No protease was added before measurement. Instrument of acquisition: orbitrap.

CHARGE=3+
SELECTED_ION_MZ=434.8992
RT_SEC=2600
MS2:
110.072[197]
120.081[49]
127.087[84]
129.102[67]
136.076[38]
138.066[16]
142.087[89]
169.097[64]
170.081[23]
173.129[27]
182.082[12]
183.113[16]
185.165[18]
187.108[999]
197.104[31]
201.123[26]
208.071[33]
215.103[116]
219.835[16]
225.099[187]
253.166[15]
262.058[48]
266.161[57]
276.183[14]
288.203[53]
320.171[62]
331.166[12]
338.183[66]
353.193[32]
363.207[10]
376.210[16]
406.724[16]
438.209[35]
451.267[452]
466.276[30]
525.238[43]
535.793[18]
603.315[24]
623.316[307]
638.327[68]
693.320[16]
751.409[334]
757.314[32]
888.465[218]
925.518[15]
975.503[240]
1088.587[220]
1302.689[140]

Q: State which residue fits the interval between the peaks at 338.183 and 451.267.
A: The spacing comes out at 113.084. That corresponds to leucine or isoleucine (L/I), residue mass 113.084.

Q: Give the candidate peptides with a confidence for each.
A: DVISHKGDLRY - confident

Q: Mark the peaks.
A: 182.082 [y1], 338.183 [y2], 451.267 [y3], 623.316 [y5], 751.409 [y6], 376.210 [y6++], 888.465 [y7], 975.503 [y8], 1088.587 [y9], 215.103 [b2], 320.171 [y2-H2O], 535.793 [y9-H2O++], 187.108 [a2], 1302.689 [p], 173.129 [int. IS-CO], 183.113 [int. IS-H2O], 197.104 [int. SH-CO], 201.123 [int. IS], 225.099 [int. SH], 266.161 [int. HK], 353.193 [int. SHK], 438.209 [int. HKGD], 466.276 [int. ISHK], 110.072 [imm H], 136.076 [imm Y]